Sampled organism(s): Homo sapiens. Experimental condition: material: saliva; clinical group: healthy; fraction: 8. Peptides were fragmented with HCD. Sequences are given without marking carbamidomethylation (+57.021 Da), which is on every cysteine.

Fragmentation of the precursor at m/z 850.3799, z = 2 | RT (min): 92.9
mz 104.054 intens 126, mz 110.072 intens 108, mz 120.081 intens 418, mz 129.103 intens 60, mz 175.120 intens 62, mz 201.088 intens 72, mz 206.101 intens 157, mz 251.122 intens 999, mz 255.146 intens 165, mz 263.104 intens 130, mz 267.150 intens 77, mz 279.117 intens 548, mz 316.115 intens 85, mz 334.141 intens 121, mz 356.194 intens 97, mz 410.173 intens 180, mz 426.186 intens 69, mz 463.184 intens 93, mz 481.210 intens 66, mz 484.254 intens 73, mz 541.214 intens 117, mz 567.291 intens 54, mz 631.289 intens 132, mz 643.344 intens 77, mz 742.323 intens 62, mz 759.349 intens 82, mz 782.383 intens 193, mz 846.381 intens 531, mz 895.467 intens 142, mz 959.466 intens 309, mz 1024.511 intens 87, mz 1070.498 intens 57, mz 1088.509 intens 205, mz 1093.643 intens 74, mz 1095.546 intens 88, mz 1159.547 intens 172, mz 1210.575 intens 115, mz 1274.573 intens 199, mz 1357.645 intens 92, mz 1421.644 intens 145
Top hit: MFFDAELSQM[Oxidation]QTHV
Estimated probability: 0.99
Formula: C74H110N18O24S2
Precursor error: +4.2 ppm
Share of listed intensity explained: 92%
Backbone bonds with an ion: 11 of 13
Species: Homo sapiens
Neutral mass: 1698.745 Da
Order not fixed by the main ion series: M1-F2, H13-V14
Peak labels: a2 = 251.12, b2 = 279.12, y7 = 846.38, immonium F = 120.08, y8 = 959.47, y9 = 1088.51, y11 = 1274.57, y7-CH4SO = 782.38, int(FFD) = 410.17, y10 = 1159.55, y2 = 255.15, y12 = 1421.64, y8-CH4SO = 895.47, y5 = 631.29, int(FD) = 263.10, immonium M = 104.05, int(FDA) = 334.14, b4 = 541.21, y11-CH4SO = 1210.58, immonium H = 110.07, y3 = 356.19, int(FDAE) = 463.18, y12-CH4SO = 1357.65, y10-CH4SO = 1095.55, y9-CH4SO = 1024.51, int(DAE) = 316.12, y6 = 759.35, y4 = 484.25, int(AE) = 201.09, b3 = 426.19, int(FFDA) = 481.21, y6-NH3 = 742.32, y9-H2O = 1070.50, y5-CH4SO = 567.29